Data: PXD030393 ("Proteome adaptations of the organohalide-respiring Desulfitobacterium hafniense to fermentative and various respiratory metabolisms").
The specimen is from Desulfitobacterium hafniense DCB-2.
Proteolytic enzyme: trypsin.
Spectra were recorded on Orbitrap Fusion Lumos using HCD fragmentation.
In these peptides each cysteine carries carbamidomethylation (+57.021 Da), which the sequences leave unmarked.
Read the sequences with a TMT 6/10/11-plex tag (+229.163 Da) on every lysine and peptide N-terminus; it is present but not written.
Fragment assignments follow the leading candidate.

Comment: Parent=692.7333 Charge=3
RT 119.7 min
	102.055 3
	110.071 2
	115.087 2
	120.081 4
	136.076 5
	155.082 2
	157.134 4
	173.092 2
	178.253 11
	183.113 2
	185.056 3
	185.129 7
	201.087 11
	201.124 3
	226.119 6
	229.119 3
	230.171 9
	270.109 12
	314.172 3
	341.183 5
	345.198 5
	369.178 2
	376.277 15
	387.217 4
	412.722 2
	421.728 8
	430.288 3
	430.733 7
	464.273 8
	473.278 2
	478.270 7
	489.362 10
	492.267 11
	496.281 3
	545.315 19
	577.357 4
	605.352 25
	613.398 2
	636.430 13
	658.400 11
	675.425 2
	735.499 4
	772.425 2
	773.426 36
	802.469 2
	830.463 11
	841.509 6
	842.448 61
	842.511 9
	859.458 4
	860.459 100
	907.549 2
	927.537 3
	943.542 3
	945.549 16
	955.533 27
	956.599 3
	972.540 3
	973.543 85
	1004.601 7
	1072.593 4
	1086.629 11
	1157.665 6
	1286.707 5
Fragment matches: y1 +K (376.277) | y2 +I (489.362) | y3 +F (636.430) | y4 +V (735.499) | y6 +GD (907.549) | y7 +P (1004.601) | b1 +D (345.198) | b2 +F (492.267) | b3 +L (605.352) | b5 +PQ (830.463) | b6 +L (943.542) | b7 +E (1072.593) | a2 (464.273) | a3 (577.357) | a5 (802.469) | imm. E (102.055) | imm. F (120.081) | cleaved tag (230.171)
Best hit: DFLPQLEPGDVFIK [99%]
Modifications: only the fixed ones
Elemental formula: C93[13C]8H156N18[15N]2O26
Monoisotopic mass: 2075.1709 Da
Matched intensity: 21%
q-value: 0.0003
From protein: Uncharacterized protein (Dhaf_2823, B8FXC8)
Species: Desulfitobacterium hafniense
Observed mass: 2075.178 Da
Order taken from the database: P4-Q5, G9-D10